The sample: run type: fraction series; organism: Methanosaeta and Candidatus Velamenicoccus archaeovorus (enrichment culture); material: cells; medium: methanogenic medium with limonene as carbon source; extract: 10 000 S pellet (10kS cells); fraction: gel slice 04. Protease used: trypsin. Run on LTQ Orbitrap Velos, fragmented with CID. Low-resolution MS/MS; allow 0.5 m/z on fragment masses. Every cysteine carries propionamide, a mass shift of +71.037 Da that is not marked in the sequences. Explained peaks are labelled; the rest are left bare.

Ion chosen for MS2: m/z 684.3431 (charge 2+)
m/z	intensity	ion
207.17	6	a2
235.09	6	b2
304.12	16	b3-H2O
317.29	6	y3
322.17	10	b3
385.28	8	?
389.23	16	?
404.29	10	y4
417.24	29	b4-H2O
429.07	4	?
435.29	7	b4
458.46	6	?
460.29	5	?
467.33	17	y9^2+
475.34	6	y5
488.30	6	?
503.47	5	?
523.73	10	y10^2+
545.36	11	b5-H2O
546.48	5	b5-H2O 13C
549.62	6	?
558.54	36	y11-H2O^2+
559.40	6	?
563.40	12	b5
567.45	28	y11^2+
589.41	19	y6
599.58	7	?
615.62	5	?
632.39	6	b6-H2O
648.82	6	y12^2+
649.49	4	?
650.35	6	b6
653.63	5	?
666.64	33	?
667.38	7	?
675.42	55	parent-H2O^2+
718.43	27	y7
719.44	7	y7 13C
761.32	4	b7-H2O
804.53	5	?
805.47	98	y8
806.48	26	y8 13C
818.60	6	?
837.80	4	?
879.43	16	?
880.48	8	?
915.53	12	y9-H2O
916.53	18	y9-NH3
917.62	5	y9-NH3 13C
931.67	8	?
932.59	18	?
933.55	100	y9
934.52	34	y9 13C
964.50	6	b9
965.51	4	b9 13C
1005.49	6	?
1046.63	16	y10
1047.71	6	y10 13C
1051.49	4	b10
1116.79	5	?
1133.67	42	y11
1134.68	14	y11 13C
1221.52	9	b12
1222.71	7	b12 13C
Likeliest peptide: AYSIQSENASGLK (99%)
Modified residues: none
Elemental formula: C58H94N16O22
Calculated mass: 1366.6729 Da
Precursor mass error: -0.9 ppm
Backbone bonds with an ion: 11 of 12
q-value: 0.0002
Measured neutral mass: 1366.672 Da
Order taken from the database: G11-L12